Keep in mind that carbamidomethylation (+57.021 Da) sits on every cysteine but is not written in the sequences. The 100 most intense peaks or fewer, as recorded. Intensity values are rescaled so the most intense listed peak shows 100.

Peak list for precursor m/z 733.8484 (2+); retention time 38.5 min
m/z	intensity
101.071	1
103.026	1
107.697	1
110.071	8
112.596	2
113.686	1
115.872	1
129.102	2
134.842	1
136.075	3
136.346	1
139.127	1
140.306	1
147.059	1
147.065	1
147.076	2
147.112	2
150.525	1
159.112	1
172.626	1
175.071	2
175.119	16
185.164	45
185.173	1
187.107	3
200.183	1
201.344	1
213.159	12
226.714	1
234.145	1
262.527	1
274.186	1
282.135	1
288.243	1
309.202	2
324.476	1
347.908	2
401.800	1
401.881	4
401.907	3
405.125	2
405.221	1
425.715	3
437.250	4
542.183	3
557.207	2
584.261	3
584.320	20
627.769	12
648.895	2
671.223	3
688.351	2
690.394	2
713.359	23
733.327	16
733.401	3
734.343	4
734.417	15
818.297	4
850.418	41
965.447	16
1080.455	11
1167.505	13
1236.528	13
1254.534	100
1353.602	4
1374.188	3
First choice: LVSSDDHEFYVR - very high
Intensity explained: 75%
Backbone bonds with an ion: 10 of 11
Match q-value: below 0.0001
Source protein: Elongin-C (G4VL25)
Residues: 27-38
Protein's organism: Schistosoma mansoni
Neutral mass: 1465.682 Da
Annotated peaks: 1254.534 -> y10, 185.164 -> a2, 850.418 -> y6, 713.359 -> y5, 584.320 -> y4, 965.447 -> y7, 175.119 -> y1, 1167.505 -> y9, 1236.528 -> y10-H2O, 213.159 -> b2, 627.769 -> y10++, 110.071 -> imm H, 1353.602 -> y11, 437.250 -> y3, 584.261 -> y9++, 425.715 -> y6++, 187.107 -> internal VS, 136.075 -> imm Y, 405.125 -> internal SSDD, 147.076 -> internal SS-CO, 175.071 -> internal SS, 274.186 -> y2, 159.112 -> internal VS-CO

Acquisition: Species of origin: Schistosoma mansoni. Recorded for this sample: material: esophageal fragment of adult worm; time: adult, 45 days after mouse infection. Peptides were produced with trypsin as the protease. Spectra from Q Exactive HF.